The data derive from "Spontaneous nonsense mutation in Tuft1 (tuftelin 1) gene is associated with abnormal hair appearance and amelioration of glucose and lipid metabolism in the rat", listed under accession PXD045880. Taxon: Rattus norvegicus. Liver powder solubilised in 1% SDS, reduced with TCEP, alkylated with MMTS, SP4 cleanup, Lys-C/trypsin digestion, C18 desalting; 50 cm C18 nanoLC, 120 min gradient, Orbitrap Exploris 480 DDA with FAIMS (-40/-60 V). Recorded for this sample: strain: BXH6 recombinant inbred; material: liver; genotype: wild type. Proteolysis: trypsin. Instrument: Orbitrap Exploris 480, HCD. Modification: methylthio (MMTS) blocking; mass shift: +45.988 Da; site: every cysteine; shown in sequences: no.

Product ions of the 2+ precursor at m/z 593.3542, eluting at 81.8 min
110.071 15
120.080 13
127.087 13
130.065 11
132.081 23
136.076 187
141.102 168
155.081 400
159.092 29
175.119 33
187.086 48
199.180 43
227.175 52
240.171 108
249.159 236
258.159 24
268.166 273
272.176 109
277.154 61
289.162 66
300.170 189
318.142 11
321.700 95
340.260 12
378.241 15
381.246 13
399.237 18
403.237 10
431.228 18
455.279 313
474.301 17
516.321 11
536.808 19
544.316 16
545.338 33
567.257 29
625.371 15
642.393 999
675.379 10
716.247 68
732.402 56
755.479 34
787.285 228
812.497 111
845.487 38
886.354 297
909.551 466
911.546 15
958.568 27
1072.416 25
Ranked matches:
1. LYPGIPASLVR (99%)
Formula: C56H92N14O14 | Error: +1.8 ppm | Matched intensity: 66% | Backbone bonds with an ion: 8 of 10 | Protein match: 60 kDa lysophospholipase (Aspg, O88202) | Location: 243-253
Fragment assignments:
127.087 PG-CO internal
136.076 Y immonium
155.081 PG internal
175.119 y(1)
249.159 a(2)
268.166 PGI internal
277.154 b(2)
318.142 YPG internal
321.700 y(6)^2
378.241 y(7)^2
403.237 a(4)
431.228 b(4)
455.279 y(9)^2
474.301 y(4)
516.321 a(5)
536.808 y(10)^2
544.316 b(5)
545.338 y(5)
625.371 y(6)-NH3
642.393 y(6)
755.479 y(7)
812.497 y(8)
909.551 y(9)
Likely also present: LLLLGSGVGTVR (2+, m/z 592.87): b(2) 227.175, b(3) 340.260, y(7) 675.379, y(8) 732.402, y(9) 845.487, y(10) 958.568